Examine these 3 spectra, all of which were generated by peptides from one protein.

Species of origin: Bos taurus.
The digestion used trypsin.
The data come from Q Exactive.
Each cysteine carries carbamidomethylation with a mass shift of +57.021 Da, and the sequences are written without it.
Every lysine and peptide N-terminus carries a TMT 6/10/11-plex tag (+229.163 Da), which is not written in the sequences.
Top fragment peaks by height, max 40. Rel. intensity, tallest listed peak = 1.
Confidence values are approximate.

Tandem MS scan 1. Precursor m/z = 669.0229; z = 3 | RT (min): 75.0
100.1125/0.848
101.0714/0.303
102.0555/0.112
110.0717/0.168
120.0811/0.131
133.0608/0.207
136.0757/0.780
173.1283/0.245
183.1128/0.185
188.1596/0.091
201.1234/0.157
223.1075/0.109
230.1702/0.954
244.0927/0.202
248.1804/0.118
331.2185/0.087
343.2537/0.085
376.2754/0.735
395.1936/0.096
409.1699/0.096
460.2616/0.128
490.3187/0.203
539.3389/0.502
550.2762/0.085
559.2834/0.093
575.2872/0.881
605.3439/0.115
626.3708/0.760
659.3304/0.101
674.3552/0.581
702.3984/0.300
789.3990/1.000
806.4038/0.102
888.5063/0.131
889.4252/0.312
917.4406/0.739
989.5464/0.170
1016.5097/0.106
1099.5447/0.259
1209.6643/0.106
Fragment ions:
101.0714  imm. Q
102.0555  imm. E
136.0757  imm. Y
173.1283  int(VT-CO)
183.1128  int(VT-H2O)
201.1234  int(VT)
230.1702  tag ion
244.0927  int(DQ)
331.2185  b1
376.2754  y1
460.2616  b2
539.3389  y2
575.2872  b3
626.3708  y3
674.3552  b4
888.5063  y5
917.4406  b6
989.5464  y6
1016.5097  b7
1099.5447  b8-H2O
Best match: TEDVDQVTVYSYK
ID confidence: 99%
Not ruled out: none in contention
Likely interfering peptide: NWETEITAQPDGGK [z=3] - y3 490.3187, y4 605.3439, b3 659.3304, y5 702.3984, b5 889.4252

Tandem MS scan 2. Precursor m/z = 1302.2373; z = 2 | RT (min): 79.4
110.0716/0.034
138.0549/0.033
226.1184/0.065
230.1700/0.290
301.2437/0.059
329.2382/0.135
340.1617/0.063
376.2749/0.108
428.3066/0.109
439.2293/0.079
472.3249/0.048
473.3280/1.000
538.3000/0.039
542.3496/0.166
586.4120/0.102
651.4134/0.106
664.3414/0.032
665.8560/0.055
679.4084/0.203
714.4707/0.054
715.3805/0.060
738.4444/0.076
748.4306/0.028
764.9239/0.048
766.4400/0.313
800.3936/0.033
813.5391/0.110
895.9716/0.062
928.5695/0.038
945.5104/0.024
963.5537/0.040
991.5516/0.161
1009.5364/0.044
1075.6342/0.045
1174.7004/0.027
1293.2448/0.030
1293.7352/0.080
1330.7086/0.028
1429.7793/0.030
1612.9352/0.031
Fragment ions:
110.0716  imm. H
226.1184  int(PQ)
230.1700  tag ion
301.2437  a1
329.2382  b1
340.1617  int(PQN)
376.2749  y1
428.3066  b2
439.2293  int(PQNV)
473.3280  y2
538.3000  int(PQNVV)
542.3496  b3
586.4120  y3
651.4134  a4
664.3414  int(PQPQNV)
665.8560  b10++
679.4084  b4
714.4707  y4
738.4444  a5
748.4306  b5-H2O
764.9239  b12++
766.4400  b5
813.5391  y5
895.9716  b14++
928.5695  y6
945.5104  b15++
963.5537  a7
991.5516  b7
1009.5364  b16++
1075.6342  y7
1174.7004  y8
1293.2448  precursor-H2O++
1293.7352  precursor-NH3++
1330.7086  b10
1429.7793  b11
1612.9352  y12
Best match: VVNHSPQPQNVVFDVQIPK
ID confidence: 99%
Not ruled out: none in contention

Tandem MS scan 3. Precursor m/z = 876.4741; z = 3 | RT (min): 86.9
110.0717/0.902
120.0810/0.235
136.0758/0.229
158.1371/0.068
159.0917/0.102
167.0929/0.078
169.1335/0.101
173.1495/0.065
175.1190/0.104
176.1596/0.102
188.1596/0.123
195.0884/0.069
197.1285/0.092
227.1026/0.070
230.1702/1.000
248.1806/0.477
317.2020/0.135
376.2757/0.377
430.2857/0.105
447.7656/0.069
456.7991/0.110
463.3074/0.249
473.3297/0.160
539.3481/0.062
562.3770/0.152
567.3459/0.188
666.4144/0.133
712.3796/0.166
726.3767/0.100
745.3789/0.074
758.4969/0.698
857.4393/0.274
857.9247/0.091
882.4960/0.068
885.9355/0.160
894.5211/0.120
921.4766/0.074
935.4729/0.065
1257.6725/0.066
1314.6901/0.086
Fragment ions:
110.0717  imm. H
120.0810  imm. F
167.0929  int(GH-CO)
169.1335  int(VP-CO)
195.0884  int(GH)
197.1285  int(VP)
230.1702  tag ion
317.2020  b1
376.2757  y1
430.2857  b2
447.7656  b6++
463.3074  y2
539.3481  a3
562.3770  y3
567.3459  b3
666.4144  b4
726.3767  b11++
758.4969  y5
885.9355  b14++
894.5211  b6
935.4729  b15++
1257.6725  b9
1314.6901  b10
Best match: SLHVLDTFDGHFDGVPVVSK
ID confidence: 90%
Not ruled out: none in contention

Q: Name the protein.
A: Inter-alpha-trypsin inhibitor heavy chain 2 (ITIH2, A0AAA9RW75).

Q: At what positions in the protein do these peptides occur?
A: TEDVDQVTVYSYK (137-149), VVNHSPQPQNVVFDVQIPK (167-185), SLHVLDTFDGHFDGVPVVSK (296-315).

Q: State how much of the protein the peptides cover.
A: 52 of the 1019 residues, or 5%.